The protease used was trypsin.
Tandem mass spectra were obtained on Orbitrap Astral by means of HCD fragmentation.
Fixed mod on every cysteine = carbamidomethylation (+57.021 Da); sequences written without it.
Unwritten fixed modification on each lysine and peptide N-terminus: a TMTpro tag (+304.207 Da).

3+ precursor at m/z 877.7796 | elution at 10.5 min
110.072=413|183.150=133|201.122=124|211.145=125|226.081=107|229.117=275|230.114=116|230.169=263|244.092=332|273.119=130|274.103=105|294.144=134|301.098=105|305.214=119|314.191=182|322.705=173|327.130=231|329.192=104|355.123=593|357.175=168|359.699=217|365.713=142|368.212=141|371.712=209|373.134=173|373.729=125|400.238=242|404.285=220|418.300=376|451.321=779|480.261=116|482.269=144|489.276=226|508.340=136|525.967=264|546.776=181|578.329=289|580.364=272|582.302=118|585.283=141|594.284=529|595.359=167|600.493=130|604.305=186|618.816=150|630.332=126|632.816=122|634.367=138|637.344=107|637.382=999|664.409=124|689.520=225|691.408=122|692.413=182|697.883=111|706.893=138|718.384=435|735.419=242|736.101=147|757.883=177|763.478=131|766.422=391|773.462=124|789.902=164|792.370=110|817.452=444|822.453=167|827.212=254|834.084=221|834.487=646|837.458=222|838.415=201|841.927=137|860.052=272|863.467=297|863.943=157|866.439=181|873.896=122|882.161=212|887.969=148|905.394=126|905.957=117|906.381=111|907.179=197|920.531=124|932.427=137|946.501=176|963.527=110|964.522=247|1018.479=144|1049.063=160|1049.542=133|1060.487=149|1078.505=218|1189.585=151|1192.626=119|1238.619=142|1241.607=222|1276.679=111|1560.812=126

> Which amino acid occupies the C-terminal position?
Lysine, K.

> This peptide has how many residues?
Residues: 18.

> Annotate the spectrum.
451.321  y1 +K
580.364  y2 +E
637.382  y3 +G
766.422  y4 +E
837.458  y5 +A
1241.607  y9
418.300  b1 +L
578.329  b2 +C
735.419  b3 +R(+0.98)
368.212  b3²⁺
834.487  b4 +V
963.527  b5 +E
482.269  b5²⁺
789.902  b11²⁺
546.776  y8-H2O²⁺
718.384  b3-NH3
359.699  b3-NH3²⁺
817.452  b4-NH3
946.501  b5-NH3
1189.585  b7-NH3
1560.812  b11-H2O
274.103  internal GTD
355.123  internal EQD-H2O
357.175  internal VEQ
373.134  internal EQD
305.214  tag ion

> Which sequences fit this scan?
LCR(+0.98)VEQDLAMGTDAEGEK (90%)

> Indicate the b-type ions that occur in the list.
b1, b2, b3, b4, b5 and b11.

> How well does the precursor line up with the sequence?
Calculated m/z 877.7798 implies an error of -0.3 ppm.

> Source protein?
Syntaxin-binding protein 1 (STXBP1, P61764), residues 365 to 382.